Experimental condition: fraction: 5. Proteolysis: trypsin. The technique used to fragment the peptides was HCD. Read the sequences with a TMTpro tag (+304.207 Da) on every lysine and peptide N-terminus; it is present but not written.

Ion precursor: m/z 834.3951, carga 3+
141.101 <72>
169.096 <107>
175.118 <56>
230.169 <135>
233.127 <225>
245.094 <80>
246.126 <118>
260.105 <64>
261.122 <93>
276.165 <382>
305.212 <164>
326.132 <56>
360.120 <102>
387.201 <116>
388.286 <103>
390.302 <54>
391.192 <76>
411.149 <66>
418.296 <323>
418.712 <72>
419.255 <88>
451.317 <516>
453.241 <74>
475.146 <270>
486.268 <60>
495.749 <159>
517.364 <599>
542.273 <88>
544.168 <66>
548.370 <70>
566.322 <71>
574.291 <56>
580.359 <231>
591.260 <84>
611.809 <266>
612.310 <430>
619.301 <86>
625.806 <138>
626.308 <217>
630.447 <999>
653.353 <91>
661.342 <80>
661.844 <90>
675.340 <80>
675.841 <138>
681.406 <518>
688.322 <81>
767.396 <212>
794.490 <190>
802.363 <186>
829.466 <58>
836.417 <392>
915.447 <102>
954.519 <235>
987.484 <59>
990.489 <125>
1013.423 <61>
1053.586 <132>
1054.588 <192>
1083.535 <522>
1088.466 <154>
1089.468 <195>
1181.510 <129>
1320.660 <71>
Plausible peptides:
  LVLPM(+15.99)DDSEPALNS(+79.97)LDDTR: very strong, 99%
Elemental formula: C96[13C]7H171N24[15N]2O41PS | Mass error: -3.8 ppm | Cleavages seen: 9 of 18 | Precursor neutral mass: 2500.163 Da | Stretches of unproven order: P4-E9, P10-A11, L12-S14, L15-D16
Annotation: 175.12 y1, 276.17 y2, 305.21 whole tag, 360.12 int PM(+15.99)D, 390.30 a1, 391.19 y3, 418.30 b1, 475.15 int PM(+15.99)DD, 517.36 b2, 542.27 y10-H3PO4^2, 591.26 y10^2, 619.30 y5, 630.45 b3, 688.32 y6-H3PO4, 802.36 y7-H3PO4, 915.45 y8-H3PO4, 1013.42 y8, 1083.54 y10-H3PO4, 1181.51 y10, 1320.66 b9